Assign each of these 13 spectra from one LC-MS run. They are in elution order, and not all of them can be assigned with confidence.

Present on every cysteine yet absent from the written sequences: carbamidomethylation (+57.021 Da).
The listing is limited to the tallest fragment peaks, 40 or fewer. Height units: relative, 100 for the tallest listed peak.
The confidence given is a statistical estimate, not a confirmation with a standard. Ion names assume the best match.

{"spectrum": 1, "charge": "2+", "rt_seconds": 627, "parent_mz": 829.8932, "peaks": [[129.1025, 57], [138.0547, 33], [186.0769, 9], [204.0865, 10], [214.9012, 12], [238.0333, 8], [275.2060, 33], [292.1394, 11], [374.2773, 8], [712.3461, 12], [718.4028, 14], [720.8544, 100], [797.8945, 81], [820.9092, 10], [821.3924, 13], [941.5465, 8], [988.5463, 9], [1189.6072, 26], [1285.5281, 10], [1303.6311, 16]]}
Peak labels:
- 275.2060: y2 +KK
- 374.2773: y3 +V
- 988.5463: y8
- 1189.6072: y10 +NS
- 1303.6311: y11 +N
- 720.8544: y12++ +H
- 1285.5281: b11
- 129.1025: y1-H2O
- 712.3461: y12-NH3++
- 292.1394: b3-CH4SO
- 797.8945: precursor-CH4SO++
- 821.3924: precursor-NH3++
Assignment: AM(+15.99)HNNSEVEEQVKK
Probability: 0.90
Modified residues: oxidation on M2
Intensity explained: 78%
Cleavages seen: 6 of 13
Source protein: Leucine-rich PPR motif-containing protein, mitochondrial (A0A7M7LV84)
Location: 1173-1186

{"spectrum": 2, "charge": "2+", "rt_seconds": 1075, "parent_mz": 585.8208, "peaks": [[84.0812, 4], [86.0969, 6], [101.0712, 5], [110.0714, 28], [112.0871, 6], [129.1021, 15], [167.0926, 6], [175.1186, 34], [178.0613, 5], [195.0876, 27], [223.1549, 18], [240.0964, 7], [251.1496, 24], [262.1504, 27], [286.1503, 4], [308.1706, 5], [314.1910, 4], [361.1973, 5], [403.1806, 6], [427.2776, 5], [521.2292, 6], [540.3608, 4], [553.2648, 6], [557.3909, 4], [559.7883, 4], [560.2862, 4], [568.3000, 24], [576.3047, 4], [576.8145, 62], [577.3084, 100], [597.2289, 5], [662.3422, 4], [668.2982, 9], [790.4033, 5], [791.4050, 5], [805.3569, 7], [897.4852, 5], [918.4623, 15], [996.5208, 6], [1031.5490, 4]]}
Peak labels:
- 175.1186: y1 +R
- 557.3909: y4 +LLR
- 996.5208: b8
- 314.1910: y2-NH3
- 427.2776: y3-NH3
- 540.3608: y4-NH3
- 897.4852: y7-NH3
- 240.0964: b2-NH3
- 597.2289: b5-NH3
- 101.0712: a1
- 576.8145: precursor-H2O++
- 577.3084: precursor-NH3++
- 86.0969: imm. L/I
- 112.0871: imm. R-NH3
Assignment: QQNNELLRR
Probability: 0.90
Modified residues: none
Intensity explained: 48%
Cleavages seen: 2 of 8
Looks chimeric with: HLQQLTESGR, charge 2, m/z 584.81; its peaks: b2 251.1496, y6 662.3422, y7 790.4033, y8 918.4623, y9 1031.5490

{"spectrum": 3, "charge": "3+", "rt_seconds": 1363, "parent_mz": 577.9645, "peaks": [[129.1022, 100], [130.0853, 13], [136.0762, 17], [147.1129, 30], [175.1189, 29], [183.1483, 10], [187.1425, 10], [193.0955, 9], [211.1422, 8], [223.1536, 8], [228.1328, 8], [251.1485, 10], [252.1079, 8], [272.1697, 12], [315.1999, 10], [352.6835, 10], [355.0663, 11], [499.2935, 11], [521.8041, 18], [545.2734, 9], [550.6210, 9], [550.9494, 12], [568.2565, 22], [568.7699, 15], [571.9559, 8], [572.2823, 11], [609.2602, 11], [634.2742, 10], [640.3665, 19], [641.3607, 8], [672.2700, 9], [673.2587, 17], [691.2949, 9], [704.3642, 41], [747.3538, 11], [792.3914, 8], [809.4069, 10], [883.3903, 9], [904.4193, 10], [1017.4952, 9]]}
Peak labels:
- 147.1129: y1 +K
- 704.3642: y6
- 352.6835: y6++
- 521.8041: y9++ +PLK
- 129.1022: y1-H2O
- 130.0853: y1-NH3
- 640.3665: y6-CH4SO
- 672.2700: b6-H2O
- 673.2587: b6-NH3
- 883.3903: b8-NH3
- 571.9559: precursor-H2O+++
- 572.2823: precursor-NH3+++
Assignment: QM(+15.99)GNKDPLKPELM(+15.99)AK
Probability: 0.60
Other possibilities: anything else (0.40)

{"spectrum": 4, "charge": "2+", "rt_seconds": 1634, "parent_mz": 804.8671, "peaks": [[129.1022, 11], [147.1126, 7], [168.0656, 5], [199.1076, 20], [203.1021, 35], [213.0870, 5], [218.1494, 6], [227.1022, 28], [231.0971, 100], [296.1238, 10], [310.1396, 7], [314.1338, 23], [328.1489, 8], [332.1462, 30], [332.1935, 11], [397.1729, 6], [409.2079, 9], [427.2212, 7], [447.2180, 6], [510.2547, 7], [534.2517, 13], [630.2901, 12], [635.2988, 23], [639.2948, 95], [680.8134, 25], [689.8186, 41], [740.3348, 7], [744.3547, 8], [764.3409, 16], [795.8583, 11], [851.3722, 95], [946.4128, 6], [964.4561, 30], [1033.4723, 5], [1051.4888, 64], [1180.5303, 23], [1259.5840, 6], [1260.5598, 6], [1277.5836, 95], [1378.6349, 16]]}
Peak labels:
- 147.1126: y1 +K
- 218.1494: y2 +A
- 332.1935: y3 +N
- 447.2180: y4 +D
- 534.2517: y5 +S
- 635.2988: y6 +T
- 764.3409: y7 +E
- 851.3722: y8 +S
- 964.4561: y9 +I
- 1051.4888: y10 +S
- 1180.5303: y11 +E
- 1277.5836: y12 +P
- 639.2948: y12++
- 1378.6349: y13 +T
- 689.8186: y13++
- 231.0971: b2 +TE
- 332.1462: b3 +T
- 129.1022: y1-H2O
- 1033.4723: y10-H2O
- 1259.5840: y12-H2O
- 1260.5598: y12-NH3
- 630.2901: y12-H2O++
- 680.8134: y13-H2O++
- 213.0870: b2-H2O
- 314.1338: b3-H2O
- 203.1021: a2
- 795.8583: precursor-H2O++
- 199.1076: internal TP
- 227.1022: internal PE
- 310.1396: internal ETP-H2O
- 328.1489: internal ETP
- 427.2212: internal PESI
Assignment: TETPESISETSDNAK
Probability: 0.99
Modified residues: none
Intensity explained: 94%
Cleavages seen: 13 of 14

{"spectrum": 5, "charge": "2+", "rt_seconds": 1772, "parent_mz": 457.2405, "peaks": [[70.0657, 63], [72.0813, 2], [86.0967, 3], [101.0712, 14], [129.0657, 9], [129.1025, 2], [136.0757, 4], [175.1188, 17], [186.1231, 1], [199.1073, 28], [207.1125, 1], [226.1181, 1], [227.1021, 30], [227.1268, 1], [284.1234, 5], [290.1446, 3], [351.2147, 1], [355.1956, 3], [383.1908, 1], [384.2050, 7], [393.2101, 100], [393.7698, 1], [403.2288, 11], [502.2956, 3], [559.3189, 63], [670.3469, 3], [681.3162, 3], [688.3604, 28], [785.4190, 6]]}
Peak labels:
- 175.1188: y1 +R
- 290.1446: y2 +D
- 403.2288: y3 +L
- 502.2956: y4 +V
- 559.3189: y5 +G
- 688.3604: y6 +E
- 785.4190: y7 +P
- 393.2101: y7++
- 129.0657: b2 +GA
- 226.1181: b3 +P
- 670.3469: y6-H2O
- 384.2050: y7-H2O++
- 101.0712: a2
- 199.1073: internal PE-CO
- 227.1021: internal PE
- 284.1234: internal PEG
- 383.1908: internal PEGV
- 70.0657: imm. P
- 72.0813: imm. V
- 86.0967: imm. L/I
Assignment: GAPEGVLDR
Probability: 0.99
Modified residues: none
Intensity explained: 96%
Cleavages seen: 7 of 8
Source protein: Calcium-transporting ATPase (100113791, A0A7M7T782)
Location: 516-524

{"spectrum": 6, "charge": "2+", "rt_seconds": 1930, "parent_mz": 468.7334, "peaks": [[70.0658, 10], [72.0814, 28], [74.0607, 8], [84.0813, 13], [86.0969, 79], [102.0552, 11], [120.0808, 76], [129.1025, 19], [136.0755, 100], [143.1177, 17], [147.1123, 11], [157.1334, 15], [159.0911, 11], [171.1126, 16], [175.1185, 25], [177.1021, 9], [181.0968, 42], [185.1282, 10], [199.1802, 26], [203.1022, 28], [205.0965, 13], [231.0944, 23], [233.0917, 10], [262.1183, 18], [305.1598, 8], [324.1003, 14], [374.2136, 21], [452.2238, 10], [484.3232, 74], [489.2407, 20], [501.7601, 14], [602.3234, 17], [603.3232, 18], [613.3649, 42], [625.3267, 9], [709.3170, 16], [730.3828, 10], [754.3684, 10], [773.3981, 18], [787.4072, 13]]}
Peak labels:
- 175.1185: y1 +R
- 484.3232: y4 +PVI
- 613.3649: y5 +E
- 773.3981: y6 +C
- 324.1003: b2 +YC
- 70.0658: imm. P
- 72.0814: imm. V
- 86.0969: imm. L/I
- 102.0552: imm. E
- 136.0755: imm. Y
Assignment: YCEPVIR
Probability: 0.98
Modified residues: only the fixed ones
Intensity explained: 43%
Cleavages seen: 4 of 6
Source protein: 26S proteasome non-ATPase regulatory subunit 2 (100121377, A0A7M7GEY0)
Location: 667-673
Looks chimeric with: FGGALDGAAR, charge 2, m/z 467.74; its peaks: b2 205.0965, b3 262.1183, y4 374.2136, y5 489.2407, y6 602.3234, y8 730.3828, y9 787.4072

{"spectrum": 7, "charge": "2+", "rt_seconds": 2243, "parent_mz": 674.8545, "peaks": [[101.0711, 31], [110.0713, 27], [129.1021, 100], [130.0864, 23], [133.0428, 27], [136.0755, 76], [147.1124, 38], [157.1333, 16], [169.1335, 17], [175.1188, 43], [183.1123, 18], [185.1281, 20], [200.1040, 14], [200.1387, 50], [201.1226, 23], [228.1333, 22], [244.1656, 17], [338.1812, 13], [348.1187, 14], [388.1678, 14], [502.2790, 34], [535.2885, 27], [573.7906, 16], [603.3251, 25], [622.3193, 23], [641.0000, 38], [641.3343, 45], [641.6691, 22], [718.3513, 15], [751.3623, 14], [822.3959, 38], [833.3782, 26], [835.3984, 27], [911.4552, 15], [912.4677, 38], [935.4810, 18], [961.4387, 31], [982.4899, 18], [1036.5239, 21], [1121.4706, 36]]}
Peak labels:
- 147.1124: y1 +K
- 535.2885: y4 +PYQ
- 622.3193: y5 +S
- 751.3623: y6 +E
- 822.3959: y7 +A
- 935.4810: y8 +L
- 1036.5239: y9 +T
- 185.1281: b2 +LA
- 129.1021: y1-H2O
- 130.0864: y1-NH3
- 573.7906: y10-H2O++
- 157.1333: a2
- 101.0711: imm. Q
- 136.0755: imm. Y
Assignment: LAQTLAESPYQK
Probability: 0.90
Modified residues: none
Intensity explained: 41%
Cleavages seen: 8 of 11
Looks chimeric with: NLCQDDTPMVR, charge 2, m/z 674.80; its peaks: y1 175.1188, b2 228.1333, y4 502.2790, y5 603.3251, y6 718.3513, y7 833.3782, y8 961.4387, y9 1121.4706

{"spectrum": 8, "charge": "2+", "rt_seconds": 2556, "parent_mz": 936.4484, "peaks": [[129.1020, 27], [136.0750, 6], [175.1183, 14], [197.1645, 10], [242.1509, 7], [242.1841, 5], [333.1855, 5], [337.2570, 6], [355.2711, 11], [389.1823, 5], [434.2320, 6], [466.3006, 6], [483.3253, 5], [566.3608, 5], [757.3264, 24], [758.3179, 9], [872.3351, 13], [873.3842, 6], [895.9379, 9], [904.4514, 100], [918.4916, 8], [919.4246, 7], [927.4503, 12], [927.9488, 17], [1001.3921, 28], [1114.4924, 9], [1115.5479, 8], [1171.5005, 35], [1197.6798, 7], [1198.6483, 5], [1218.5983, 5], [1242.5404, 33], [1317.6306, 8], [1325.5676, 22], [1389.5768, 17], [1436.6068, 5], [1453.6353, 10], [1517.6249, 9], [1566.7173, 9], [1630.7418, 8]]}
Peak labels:
- 175.1183: y1 +R
- 333.1855: y3 +SA
- 434.2320: y4 +T
- 757.3264: y6 +CY
- 1001.3921: y8 +ED
- 1114.4924: y9 +I
- 1171.5005: y10 +G
- 1242.5404: y11 +A
- 1389.5768: y12 +M(+15.99)
- 1517.6249: y13 +Q
- 1630.7418: y14 +L
- 242.1841: b2 +KL
- 355.2711: b3 +L
- 483.3253: b4 +Q
- 1325.5676: y12-CH4SO
- 1453.6353: y13-CH4SO
- 1566.7173: y14-CH4SO
- 337.2570: b3-H2O
- 466.3006: b4-NH3
- 566.3608: b5-CH4SO
- 904.4514: precursor-CH4SO++
- 927.4503: precursor-H2O++
- 927.9488: precursor-NH3++
- 242.1509: internal LQ
- 389.1823: internal LQM(+15.99)
- 136.0750: imm. Y
Assignment: KLLQM(+15.99)AGIEDCYTSAR
Probability: 0.90
Modified residues: oxidation on M5
Intensity explained: 77%
Cleavages seen: 11 of 15
Source protein: Small ribosomal subunit protein uS5 (100115790, A0A7M7G622)
Location: 201-216

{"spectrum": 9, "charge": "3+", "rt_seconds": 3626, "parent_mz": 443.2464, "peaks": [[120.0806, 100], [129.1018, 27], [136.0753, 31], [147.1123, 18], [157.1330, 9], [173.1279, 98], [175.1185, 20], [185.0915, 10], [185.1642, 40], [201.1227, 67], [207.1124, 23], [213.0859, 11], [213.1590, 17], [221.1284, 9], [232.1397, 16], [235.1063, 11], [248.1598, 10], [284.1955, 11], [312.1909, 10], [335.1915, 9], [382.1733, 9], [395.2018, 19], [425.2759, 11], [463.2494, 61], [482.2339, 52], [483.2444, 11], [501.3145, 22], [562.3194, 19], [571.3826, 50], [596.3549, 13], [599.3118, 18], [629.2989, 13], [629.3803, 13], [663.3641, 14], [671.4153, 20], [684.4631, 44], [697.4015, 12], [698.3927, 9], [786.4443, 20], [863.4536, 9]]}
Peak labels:
- 147.1123: y1 +K
- 248.1598: y2 +T
- 335.1915: y3 +S
- 463.2494: y5 +GA
- 562.3194: y6 +V
- 663.3641: y7 +T
- 213.1590: b2 +VI
- 284.1955: b3 +A
- 129.1018: y1-H2O
- 863.4536: y9-H2O
- 185.1642: a2
- 382.1733: internal AYF
- 120.0806: imm. F
- 136.0753: imm. Y
Assignment: VIAYFATVGASTK
Probability: 0.99
Modified residues: none
Intensity explained: 38%
Cleavages seen: 8 of 12
Looks chimeric with: KPWALTFSYGR, charge 3, m/z 442.57; its peaks: y1 175.1185, y2 232.1397, y3 395.2018, y4 482.2339, b5 596.3549, y5 629.2989, b6 697.4015

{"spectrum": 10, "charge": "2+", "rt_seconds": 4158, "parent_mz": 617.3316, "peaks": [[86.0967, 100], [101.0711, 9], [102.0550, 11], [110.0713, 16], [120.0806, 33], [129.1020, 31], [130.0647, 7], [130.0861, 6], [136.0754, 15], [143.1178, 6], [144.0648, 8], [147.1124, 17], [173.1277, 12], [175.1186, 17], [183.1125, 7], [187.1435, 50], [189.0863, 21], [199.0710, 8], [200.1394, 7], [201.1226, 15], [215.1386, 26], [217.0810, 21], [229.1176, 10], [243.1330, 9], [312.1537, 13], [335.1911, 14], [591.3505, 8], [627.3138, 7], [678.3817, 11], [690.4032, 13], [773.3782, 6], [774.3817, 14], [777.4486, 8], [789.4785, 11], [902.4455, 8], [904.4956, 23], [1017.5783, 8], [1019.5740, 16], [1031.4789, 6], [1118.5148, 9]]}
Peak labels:
- 147.1124: y1 +K
- 335.1911: y3 +TS
- 690.4032: y6 +ELI
- 904.4956: y8 +DV
- 1017.5783: y9 +L
- 217.0810: b2 +DT
- 129.1020: y1-H2O
- 130.0861: y1-NH3
- 199.0710: b2-H2O
- 312.1537: b3-H2O
- 189.0863: a2
- 187.1435: internal TL-CO
- 201.1226: internal LD-CO
- 215.1386: internal TL
- 229.1176: internal LD
- 243.1330: internal EL
- 86.0967: imm. L/I
- 102.0550: imm. E
Assignment: DTLDVELITSK
Probability: 0.99
Modified residues: none
Intensity explained: 62%
Cleavages seen: 5 of 10

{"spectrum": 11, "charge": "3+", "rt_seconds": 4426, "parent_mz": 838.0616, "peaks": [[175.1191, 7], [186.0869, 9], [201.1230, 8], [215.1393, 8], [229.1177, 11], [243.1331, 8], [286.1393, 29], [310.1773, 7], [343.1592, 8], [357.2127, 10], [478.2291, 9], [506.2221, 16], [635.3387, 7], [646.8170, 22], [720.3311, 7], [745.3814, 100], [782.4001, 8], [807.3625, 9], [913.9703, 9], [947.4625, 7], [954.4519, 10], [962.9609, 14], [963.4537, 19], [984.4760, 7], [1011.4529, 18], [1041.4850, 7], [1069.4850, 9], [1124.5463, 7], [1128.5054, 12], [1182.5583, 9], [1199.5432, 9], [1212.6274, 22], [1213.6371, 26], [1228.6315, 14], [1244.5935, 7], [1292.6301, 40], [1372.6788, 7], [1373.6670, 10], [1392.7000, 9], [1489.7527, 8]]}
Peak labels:
- 310.1773: y2 +YK
- 1041.4850: y9
- 1128.5054: y10 +S
- 1199.5432: y11 +A
- 962.9609: y18++
- 984.4760: b11
- 478.2291: y4-H2O
- 954.4519: y18-NH3++
Assignment: ASAGTAEPELGTDLASGGFFHADYK
Probability: 0.90
Modified residues: none
Intensity explained: 13%
Cleavages seen: 6 of 24
Source protein: AP-3 complex subunit beta (A0A7M7LMC2)
Location: 21-45

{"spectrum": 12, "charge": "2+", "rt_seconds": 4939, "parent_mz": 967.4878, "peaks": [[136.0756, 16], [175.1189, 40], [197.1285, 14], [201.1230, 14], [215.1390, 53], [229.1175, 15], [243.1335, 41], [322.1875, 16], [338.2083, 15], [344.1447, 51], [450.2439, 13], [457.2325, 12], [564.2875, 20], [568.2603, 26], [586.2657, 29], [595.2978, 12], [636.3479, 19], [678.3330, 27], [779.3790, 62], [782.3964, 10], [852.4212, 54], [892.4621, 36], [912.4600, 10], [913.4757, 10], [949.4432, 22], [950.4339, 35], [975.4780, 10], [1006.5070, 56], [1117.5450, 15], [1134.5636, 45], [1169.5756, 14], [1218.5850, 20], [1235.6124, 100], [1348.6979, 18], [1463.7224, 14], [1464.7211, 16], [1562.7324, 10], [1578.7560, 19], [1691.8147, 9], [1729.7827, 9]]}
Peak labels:
- 175.1189: y1 +R
- 322.1875: y2 +F
- 450.2439: y3 +Q
- 564.2875: y4 +N
- 678.3330: y5 +N
- 779.3790: y6 +T
- 892.4621: y7 +L
- 1006.5070: y8 +N
- 1134.5636: y9 +Q
- 1235.6124: y10 +T
- 1348.6979: y11 +I
- 1463.7224: y12 +D
- 1578.7560: y13 +D
- 243.1335: b2 +EI
- 586.2657: b5 +LDD
- 1117.5450: y9-NH3
- 1218.5850: y10-NH3
- 338.2083: b3-H2O
- 568.2603: b5-H2O
- 782.3964: b7-H2O
- 215.1390: a2
- 201.1230: internal LD-CO
- 229.1175: internal LD
- 344.1447: internal LDD
- 457.2325: internal ILDD
- 1464.7211: y12 M+1
Assignment: EILDDITQNLTNNQFR
Probability: 0.99
Modified residues: none
Intensity explained: 76%
Cleavages seen: 14 of 15

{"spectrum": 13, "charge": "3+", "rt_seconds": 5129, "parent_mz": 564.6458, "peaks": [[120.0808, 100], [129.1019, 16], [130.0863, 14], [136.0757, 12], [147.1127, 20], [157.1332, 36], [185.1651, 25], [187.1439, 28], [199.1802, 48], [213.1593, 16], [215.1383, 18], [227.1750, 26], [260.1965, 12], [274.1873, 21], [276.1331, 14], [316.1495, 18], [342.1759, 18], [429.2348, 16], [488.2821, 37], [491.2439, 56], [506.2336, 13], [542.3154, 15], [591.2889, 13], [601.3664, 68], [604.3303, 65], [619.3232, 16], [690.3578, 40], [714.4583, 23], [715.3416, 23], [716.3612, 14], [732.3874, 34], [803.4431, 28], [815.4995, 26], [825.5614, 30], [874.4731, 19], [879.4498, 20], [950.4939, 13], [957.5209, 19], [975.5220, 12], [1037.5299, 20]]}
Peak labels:
- 147.1127: y1 +K
- 491.2439: y4 +SQE
- 604.3303: y5 +L
- 732.3874: y6 +Q
- 879.4498: y7 +F
- 950.4939: y8 +A
- 1037.5299: y9 +S
- 227.1750: b2 +LL
- 542.3154: b5 +TDV
- 129.1019: y1-H2O
- 130.0863: y1-NH3
- 199.1802: a2
- 185.1651: internal VL-CO
- 187.1439: internal LT-CO
- 213.1593: internal VL
- 215.1383: internal LT
- 276.1331: internal FQ
- 316.1495: internal TDV
- 429.2348: internal LTDV
- 120.0808: imm. F
Assignment: LLTDVLSAFQLSQEK
Probability: 0.99
Modified residues: none
Intensity explained: 55%
Cleavages seen: 9 of 14
Source protein: Transmembrane protein 214-A (A0A7M7G2A7)
Location: 424-438
Looks chimeric with: AIGPHDVLATLLNNLK, charge 3, m/z 563.66; its peaks: y2 260.1965, y4 488.2821, b6 591.2889, y5 601.3664, b7 690.3578, b8 803.4431, y7 815.4995, b9 874.4731, b10 975.5220

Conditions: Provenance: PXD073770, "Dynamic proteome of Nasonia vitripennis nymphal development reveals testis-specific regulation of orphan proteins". Origin (species): Nasonia vitripennis. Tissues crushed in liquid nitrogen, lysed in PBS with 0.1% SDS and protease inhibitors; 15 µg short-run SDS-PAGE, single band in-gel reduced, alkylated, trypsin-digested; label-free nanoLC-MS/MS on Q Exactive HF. Proteins were cut into peptides with trypsin. Instrument | Q Exactive HF.